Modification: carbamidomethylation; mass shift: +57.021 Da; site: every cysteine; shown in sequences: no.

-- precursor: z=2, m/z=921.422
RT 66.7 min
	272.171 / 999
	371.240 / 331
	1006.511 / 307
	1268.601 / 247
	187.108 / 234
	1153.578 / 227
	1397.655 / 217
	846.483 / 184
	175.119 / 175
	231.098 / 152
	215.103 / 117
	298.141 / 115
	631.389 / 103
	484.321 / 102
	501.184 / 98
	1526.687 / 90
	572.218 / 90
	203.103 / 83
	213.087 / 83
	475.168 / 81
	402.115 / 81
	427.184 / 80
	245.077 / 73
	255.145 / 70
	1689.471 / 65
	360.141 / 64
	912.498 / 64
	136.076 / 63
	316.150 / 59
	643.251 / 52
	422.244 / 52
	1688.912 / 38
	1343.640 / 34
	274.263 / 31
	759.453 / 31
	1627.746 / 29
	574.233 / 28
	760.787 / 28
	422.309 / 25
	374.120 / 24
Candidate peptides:
* DVTEEDFCSQFLVPR (near certain, 99%)
PTMs: only the fixed ones
Formula: C80H120N20O28S
Share of listed intensity explained: 86%
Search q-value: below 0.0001
Observed mass: 1840.829 Da
Order not shown by the fragments: D1-V2
Assignments:
	272.171 / 999 (y2)
	371.240 / 331 (y3)
	1006.511 / 307 (y8)
	1268.601 / 247 (y10)
	187.108 / 234 (a2)
	1153.578 / 227 (y9)
	1397.655 / 217 (y11)
	846.483 / 184 (y7)
	175.119 / 175 (y1)
	231.098 / 152 (int. TE)
	215.103 / 117 (b2)
	298.141 / 115 (b3-H2O)
	631.389 / 103 (y5)
	484.321 / 102 (y4)
	501.184 / 98 (n/a)
	1526.687 / 90 (y12)
	572.218 / 90 (n/a)
	203.103 / 83 (int. TE-CO)
	213.087 / 83 (int. TE-H2O)
	475.168 / 81 (int. TEED)
	402.115 / 81 (n/a)
	427.184 / 80 (b4-H2O)
	245.077 / 73 (int. ED)
	255.145 / 70 (y2-NH3)
	1689.471 / 65 (n/a)
	360.141 / 64 (int. TEE)
	912.498 / 64 (n/a)
	136.076 / 63 (n/a)
	316.150 / 59 (b3)
	643.251 / 52 (n/a)
	422.244 / 52 (n/a)
	1688.912 / 38 (n/a)
	1343.640 / 34 (n/a)
	274.263 / 31 (n/a)
	759.453 / 31 (y6)
	1627.746 / 29 (y13)
	574.233 / 28 (b5)
	760.787 / 28 (n/a)
	422.309 / 25 (n/a)
	374.120 / 24 (int. EED)

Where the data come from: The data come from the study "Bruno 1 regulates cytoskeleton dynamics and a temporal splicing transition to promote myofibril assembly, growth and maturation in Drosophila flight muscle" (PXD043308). The biological material was derived from Drosophila melanogaster. Sample details: material: flight muscle. Digested with trypsin. Fragmentation was carried out by HCD, with Q Exactive HF as the instrument.